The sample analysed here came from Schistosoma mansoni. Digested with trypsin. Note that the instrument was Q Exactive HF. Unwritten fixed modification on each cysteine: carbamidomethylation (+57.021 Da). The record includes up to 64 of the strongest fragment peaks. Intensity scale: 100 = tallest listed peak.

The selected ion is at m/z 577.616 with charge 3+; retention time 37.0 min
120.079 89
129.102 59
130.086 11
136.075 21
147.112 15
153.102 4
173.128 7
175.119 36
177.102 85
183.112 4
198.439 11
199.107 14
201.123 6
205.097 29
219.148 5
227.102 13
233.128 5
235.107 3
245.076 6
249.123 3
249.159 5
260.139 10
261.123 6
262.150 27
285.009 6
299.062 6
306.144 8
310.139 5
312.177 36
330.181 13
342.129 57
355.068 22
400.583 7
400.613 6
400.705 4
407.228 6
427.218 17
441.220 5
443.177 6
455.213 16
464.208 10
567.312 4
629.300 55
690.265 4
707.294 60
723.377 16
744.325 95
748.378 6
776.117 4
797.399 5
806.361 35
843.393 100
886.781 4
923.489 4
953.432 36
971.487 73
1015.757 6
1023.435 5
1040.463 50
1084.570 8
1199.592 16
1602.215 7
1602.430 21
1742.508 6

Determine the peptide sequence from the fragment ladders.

The precursor is at m/z 577.616, its charge is 3+, and its neutral mass is 1729.826 Da.

From the C-terminus, the y series, with water plus one proton (19.018) as its origin:
y1 175.119: +156.101 = R
y2 312.177: +137.058 = H
y3 441.220: +129.043 = E
y5 629.300: +188.080 = a gap that fits G + M, or S + T (order open)
y6 744.325: +115.025 = D
y7 843.393: +99.068 = V
y8 971.487: +128.094 = K
y9 1084.570: +113.083 = L/I
y10 1199.592: +115.022 = D
Step from the last y ion to MH+: 531.24 = a stretch that the mass alone does not identify

We read the b series from the N-terminus, starting from a proton (1.007):
b2 205.097: +204.090 = a gap that fits F + G (order open)
b3 306.144: +101.047 = T

From b 306.144, y 1199.592 and the neutral mass: 226.10 = a gap that fits E + P (order open)

That gives [gap 204.090]T[gap 226.10]DLKVD[gap 188.080]EHR; these steps do not settle the rest. Any L could be I.

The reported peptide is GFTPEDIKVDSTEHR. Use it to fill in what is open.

The gap of 204.090 is GF, calculated 204.090.
The gap of 226.10 is PE, calculated 226.095.
The gap of 188.080 is ST, calculated 188.080.
The peptide's calculated mass is 1729.827 Da.

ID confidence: firm
Peaks accounted for:
y7: 843.393
y6: 744.325
Imm-F: 120.079
a2: 177.102
y8: 971.487
int PED: 342.129
y5: 629.300
y1: 175.119
y2: 312.177
b2: 205.097
int PEDI: 455.213
y10: 1199.592
int TP: 199.107
int PE: 227.102
y9: 1084.570
b3: 306.144
int TPED: 443.177
int ED: 245.076
y3: 441.220
int FT: 249.123
Further peaks fit a co-eluting peptide: ISFVNESDSR (2+, m/z 577.28): b2 201.123, y2 262.150, y4 464.208, y6 707.294, y7 806.361, y8 953.432, y9 1040.463